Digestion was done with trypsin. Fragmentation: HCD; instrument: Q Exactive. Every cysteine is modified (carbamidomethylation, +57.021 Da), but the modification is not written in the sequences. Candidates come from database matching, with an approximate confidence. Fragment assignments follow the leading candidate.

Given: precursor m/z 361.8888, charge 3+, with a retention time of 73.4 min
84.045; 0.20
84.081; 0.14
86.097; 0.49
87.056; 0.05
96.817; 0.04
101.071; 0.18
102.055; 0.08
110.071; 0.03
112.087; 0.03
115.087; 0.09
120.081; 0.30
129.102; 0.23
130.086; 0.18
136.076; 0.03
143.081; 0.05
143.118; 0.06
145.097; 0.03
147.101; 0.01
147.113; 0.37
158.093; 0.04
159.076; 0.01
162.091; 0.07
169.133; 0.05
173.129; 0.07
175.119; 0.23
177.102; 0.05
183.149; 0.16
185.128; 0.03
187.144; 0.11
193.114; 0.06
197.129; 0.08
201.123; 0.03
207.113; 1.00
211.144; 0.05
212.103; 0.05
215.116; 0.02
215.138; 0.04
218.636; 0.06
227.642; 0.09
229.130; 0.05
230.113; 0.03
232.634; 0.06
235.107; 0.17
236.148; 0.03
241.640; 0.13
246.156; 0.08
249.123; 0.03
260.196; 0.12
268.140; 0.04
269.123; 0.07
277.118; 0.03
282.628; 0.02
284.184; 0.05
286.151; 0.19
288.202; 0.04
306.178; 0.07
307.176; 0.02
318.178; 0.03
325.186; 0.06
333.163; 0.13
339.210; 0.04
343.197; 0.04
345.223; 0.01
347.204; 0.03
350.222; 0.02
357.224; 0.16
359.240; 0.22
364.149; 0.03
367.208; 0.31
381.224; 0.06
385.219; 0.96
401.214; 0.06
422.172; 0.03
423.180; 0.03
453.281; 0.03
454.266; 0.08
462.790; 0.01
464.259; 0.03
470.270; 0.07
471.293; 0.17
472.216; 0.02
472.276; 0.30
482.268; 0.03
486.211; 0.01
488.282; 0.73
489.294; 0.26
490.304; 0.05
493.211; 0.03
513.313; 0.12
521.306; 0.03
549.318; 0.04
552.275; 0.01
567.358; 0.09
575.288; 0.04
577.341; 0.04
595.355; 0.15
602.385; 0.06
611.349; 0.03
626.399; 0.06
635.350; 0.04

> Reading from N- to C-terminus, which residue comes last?
K (lysine).

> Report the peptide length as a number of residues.
It has 9 residues.

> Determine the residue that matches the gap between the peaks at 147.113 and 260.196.
A residue mass of 113.084, that of leucine or isoleucine (L/I), matches the observed gap of 113.083.

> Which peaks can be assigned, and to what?
y(1) +K at 147.113; y(2) +L at 260.196; y(5) +LQT at 602.385; y(6)^2 +P at 350.222; b(2) +ER at 286.151; b(3) +V at 385.219; b(3)^2 at 193.114; b(4) +P at 482.268; b(4)^2 at 241.640; b(5) +L at 595.355; y(1)-H2O at 129.102; y(1)-NH3 at 130.086; y(4)-H2O at 471.293; y(4)-NH3 at 472.276; y(4)-H2O^2 at 236.148; b(2)-H2O at 268.140; b(2)-NH3 at 269.123; b(3)-H2O at 367.208; b(4)-H2O at 464.259; b(4)-H2O^2 at 232.634; b(5)-H2O at 577.341; a(1) at 102.055; a(3) at 357.224; a(5) at 567.358; int. LQT-H2O at 325.186; int. LQT at 343.197; E-H2O immonium at 84.045; K-NH3 immonium at 84.081; L/I immonium at 86.097; Q immonium at 101.071; R-NH3 immonium at 112.087

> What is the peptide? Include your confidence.
ERVPLQTLK
Estimated confidence: very high, 99%
Other candidates: -